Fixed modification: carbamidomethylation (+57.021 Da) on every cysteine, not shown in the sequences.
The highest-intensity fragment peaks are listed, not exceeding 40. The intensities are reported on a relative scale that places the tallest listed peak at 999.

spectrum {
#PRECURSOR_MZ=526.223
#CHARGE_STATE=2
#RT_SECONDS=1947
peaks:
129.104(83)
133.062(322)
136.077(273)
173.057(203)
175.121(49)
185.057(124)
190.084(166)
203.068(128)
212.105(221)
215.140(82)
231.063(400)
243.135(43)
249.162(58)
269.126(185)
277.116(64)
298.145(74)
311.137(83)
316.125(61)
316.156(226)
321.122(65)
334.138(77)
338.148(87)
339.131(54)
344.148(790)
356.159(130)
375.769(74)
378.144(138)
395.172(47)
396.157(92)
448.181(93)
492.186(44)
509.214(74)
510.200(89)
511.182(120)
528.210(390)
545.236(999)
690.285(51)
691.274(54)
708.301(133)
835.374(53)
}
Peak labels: 133.062 -> y1, 136.077 -> Imm-Y, 173.057 -> y2-NH3, 190.084 -> y2, 203.068 -> a2, 212.105 -> int PN, 231.063 -> b2, 269.126 -> int PNG, 277.116 -> y3, 316.125 -> y4-H2O, 316.156 -> a3, 334.138 -> y4, 344.148 -> b3, 356.159 -> int PNGS, 448.181 -> y5, 528.210 -> y6-NH3, 545.236 -> y6, 690.285 -> y7-H2O, 691.274 -> y7-NH3, 708.301 -> y7
Peptide: DDLYPNGSGN
Confidence in the match: 99%
Molecular formula: C43H62N12O19
Monoisotopic mass: 1050.4254 Da
Explained intensity: 76%
Protein: Trans-Golgi network integral membrane protein 2 (TGOLN2, O43493)
Protein positions: 368-377
Organism: Homo sapiens

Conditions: The material is from Homo sapiens. Fragmentation method: HCD.